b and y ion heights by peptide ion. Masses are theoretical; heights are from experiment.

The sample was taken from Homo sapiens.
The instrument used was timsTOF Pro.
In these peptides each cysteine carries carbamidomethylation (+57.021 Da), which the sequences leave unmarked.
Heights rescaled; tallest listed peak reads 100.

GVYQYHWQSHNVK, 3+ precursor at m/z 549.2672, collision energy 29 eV
mz:320.160 relInt:54 ion:b(3)
mz:360.224 relInt:37 ion:y(3)
mz:449.730 relInt:54 ion:y(7)++
mz:497.283 relInt:60 ion:y(4)
mz:518.260 relInt:90 ion:y(8)++
mz:584.315 relInt:59 ion:y(5)
mz:599.791 relInt:44 ion:y(9)++
mz:611.282 relInt:100 ion:b(5)
mz:663.821 relInt:80 ion:y(10)++
mz:700.810 relInt:5 ion:b(11)++
mz:712.374 relInt:45 ion:y(6)
mz:745.352 relInt:62 ion:y(11)++
mz:898.453 relInt:25 ion:y(7)
mz:1035.512 relInt:49 ion:y(8)

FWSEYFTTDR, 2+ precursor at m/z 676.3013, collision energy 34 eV
mz:334.155 relInt:56 ion:b(2)
mz:391.194 relInt:62 ion:y(3)
mz:421.187 relInt:62 ion:b(3)
mz:492.241 relInt:100 ion:y(4)
mz:639.310 relInt:79 ion:y(5)
mz:713.293 relInt:37 ion:b(5)
mz:802.373 relInt:60 ion:y(6)
mz:860.361 relInt:53 ion:b(6)
mz:931.416 relInt:22 ion:y(7)
mz:1018.448 relInt:91 ion:y(8)
mz:1204.527 relInt:38 ion:y(9)

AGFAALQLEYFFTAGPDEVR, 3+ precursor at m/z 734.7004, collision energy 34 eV
mz:518.257 relInt:54 ion:y(4)
mz:659.351 relInt:100 ion:b(7)
mz:672.331 relInt:63 ion:y(6)
mz:743.368 relInt:98 ion:y(7)
mz:844.416 relInt:76 ion:y(8)
mz:901.478 relInt:52 ion:b(9)

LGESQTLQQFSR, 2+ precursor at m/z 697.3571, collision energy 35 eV
mz:262.151 relInt:47 ion:y(2)
mz:300.155 relInt:50 ion:b(3)
mz:387.187 relInt:48 ion:b(4)
mz:409.219 relInt:54 ion:y(3)
mz:515.246 relInt:52 ion:b(5)
mz:537.278 relInt:77 ion:y(4)
mz:616.294 relInt:51 ion:b(6)
mz:665.337 relInt:91 ion:y(5)
mz:729.378 relInt:38 ion:b(7)
mz:778.421 relInt:11 ion:y(6)
mz:857.436 relInt:23 ion:b(8)
mz:879.468 relInt:100 ion:y(7)
mz:985.495 relInt:14 ion:b(9)
mz:1007.527 relInt:61 ion:y(8)
mz:1094.559 relInt:53 ion:y(9)
mz:1132.563 relInt:38 ion:b(10)
mz:1223.601 relInt:34 ion:y(10)
mz:1280.623 relInt:44 ion:y(11)

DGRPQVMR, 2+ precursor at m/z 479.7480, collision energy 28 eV
mz:405.228 relInt:49 ion:y(3)
mz:533.286 relInt:38 ion:y(4)
mz:554.268 relInt:11 ion:b(5)
mz:630.339 relInt:90 ion:y(5)
mz:653.337 relInt:48 ion:b(6)
mz:784.377 relInt:100 ion:b(7)

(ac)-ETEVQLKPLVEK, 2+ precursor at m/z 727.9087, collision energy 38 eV
mz:276.155 relInt:64 ion:y(2)
mz:375.224 relInt:100 ion:y(3)
mz:585.361 relInt:53 ion:y(5)
mz:713.456 relInt:68 ion:y(6)
mz:967.509 relInt:27 ion:b(8)
mz:1179.662 relInt:57 ion:b(10)
mz:1308.705 relInt:11 ion:b(11)

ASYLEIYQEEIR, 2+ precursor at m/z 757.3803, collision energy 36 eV
mz:435.224 relInt:64 ion:b(4)
mz:546.288 relInt:41 ion:y(4)
mz:564.266 relInt:14 ion:b(5)
mz:674.347 relInt:32 ion:y(5)
mz:677.350 relInt:49 ion:b(6)
mz:837.410 relInt:100 ion:y(6)
mz:950.494 relInt:37 ion:y(7)
mz:1079.537 relInt:26 ion:y(8)
mz:1192.621 relInt:24 ion:y(9)
mz:1226.558 relInt:44 ion:b(10)

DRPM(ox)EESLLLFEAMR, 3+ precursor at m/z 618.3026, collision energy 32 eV
mz:369.188 relInt:48 ion:b(3)
mz:377.197 relInt:62 ion:y(3)
mz:506.239 relInt:100 ion:y(4)
mz:544.258 relInt:93 ion:b(9)++
mz:653.308 relInt:71 ion:y(5)
mz:766.392 relInt:82 ion:y(6)
mz:774.309 relInt:51 ion:b(6)
mz:861.341 relInt:27 ion:b(7)
mz:879.476 relInt:59 ion:y(7)
mz:974.425 relInt:34 ion:b(8)
mz:1079.592 relInt:33 ion:y(9)
mz:1087.509 relInt:43 ion:b(9)
mz:1200.593 relInt:31 ion:b(10)

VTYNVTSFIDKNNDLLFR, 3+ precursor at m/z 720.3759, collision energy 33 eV
mz:435.271 relInt:43 ion:y(3)
mz:478.230 relInt:40 ion:b(4)
mz:548.355 relInt:3 ion:y(4)
mz:567.799 relInt:73 ion:y(9)++
mz:577.298 relInt:25 ion:b(5)
mz:624.341 relInt:36 ion:y(10)++
mz:663.382 relInt:23 ion:y(5)
mz:697.875 relInt:49 ion:y(11)++
mz:741.391 relInt:45 ion:y(12)++
mz:748.873 relInt:28 ion:b(13)++
mz:777.425 relInt:11 ion:y(6)
mz:791.915 relInt:37 ion:y(13)++
mz:841.449 relInt:27 ion:y(14)++
mz:891.468 relInt:28 ion:y(7)
mz:898.471 relInt:100 ion:y(15)++
mz:980.002 relInt:98 ion:y(16)++
mz:1019.563 relInt:22 ion:y(8)
mz:1030.526 relInt:42 ion:y(17)++
mz:1134.590 relInt:6 ion:y(9)
mz:1247.674 relInt:3 ion:y(10)

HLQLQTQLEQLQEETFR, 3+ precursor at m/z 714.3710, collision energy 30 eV
mz:379.209 relInt:48 ion:b(3)
mz:405.193 relInt:74 ion:y(6)++
mz:481.775 relInt:56 ion:b(8)++
mz:492.293 relInt:60 ion:b(4)
mz:546.296 relInt:96 ion:b(9)++
mz:552.278 relInt:29 ion:y(4)
mz:610.325 relInt:75 ion:b(10)++
mz:620.352 relInt:100 ion:b(5)
mz:681.320 relInt:44 ion:y(5)
mz:710.857 relInt:44 ion:y(11)++
mz:721.399 relInt:61 ion:b(6)
mz:809.379 relInt:34 ion:y(6)
mz:849.458 relInt:34 ion:b(7)
mz:922.463 relInt:54 ion:y(7)
mz:962.542 relInt:52 ion:b(8)
mz:1050.521 relInt:37 ion:y(8)
mz:1179.564 relInt:12 ion:y(9)